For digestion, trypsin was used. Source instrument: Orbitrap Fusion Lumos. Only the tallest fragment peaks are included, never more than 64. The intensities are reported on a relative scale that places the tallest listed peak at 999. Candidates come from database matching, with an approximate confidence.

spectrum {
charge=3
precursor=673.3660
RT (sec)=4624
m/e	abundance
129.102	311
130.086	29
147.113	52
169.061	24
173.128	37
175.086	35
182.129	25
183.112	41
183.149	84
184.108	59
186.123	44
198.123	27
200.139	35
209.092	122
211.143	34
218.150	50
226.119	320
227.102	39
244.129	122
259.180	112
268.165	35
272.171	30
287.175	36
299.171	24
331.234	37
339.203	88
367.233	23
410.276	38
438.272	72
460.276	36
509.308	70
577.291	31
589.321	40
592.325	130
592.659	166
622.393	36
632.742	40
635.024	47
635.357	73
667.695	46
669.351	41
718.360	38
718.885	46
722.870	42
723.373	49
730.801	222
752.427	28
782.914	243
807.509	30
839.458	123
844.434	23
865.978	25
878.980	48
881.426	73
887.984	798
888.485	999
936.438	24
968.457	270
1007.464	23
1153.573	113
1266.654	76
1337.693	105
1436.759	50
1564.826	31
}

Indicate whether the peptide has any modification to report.
Yes, list carbamidomethylation on K10.

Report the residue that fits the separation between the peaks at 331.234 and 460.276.
Here the gap is 129.042, a match for glutamate (E) with its residue mass of 129.043.

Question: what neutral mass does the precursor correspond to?
Neutral mass: 2017.076 Da; formula: (m/z − 1.00728) × 3.

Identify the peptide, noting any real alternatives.
DKPLGAVALK(+57.02)SYEEELAK
Chance of being right: 0.90

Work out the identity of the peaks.
888.485: y16^2 isotope
887.984: y16^2
226.119: b2-H2O
129.102: y1-H2O
968.457: y8
782.914: y14^2
592.659: y16^3 isotope
592.325: y16^3
839.458: y15^2
244.129: b2
1153.573: y9
1337.693: y11
339.203: int PLGA
183.149: int PL-CO
1266.654: y10
635.357: y17^3 isotope
881.426: y7
438.272: int PLGAV
509.308: int PLGAVA
147.113: y1
1436.759: y12
218.150: y2
878.980: y16-H2O^2
635.024: y17^3
667.695: parent-NH3^3
718.885: y12^2
669.351: y11^2
589.321: y5
227.102: b2-NH3
718.360: y6
331.234: y3
460.276: y4
200.139: y2-H2O
268.165: int PLG
211.143: int PL
1564.826: y14
577.291: y9^2
130.086: y1-NH3
752.427: b8
299.171: int GAVA
844.434: b15^2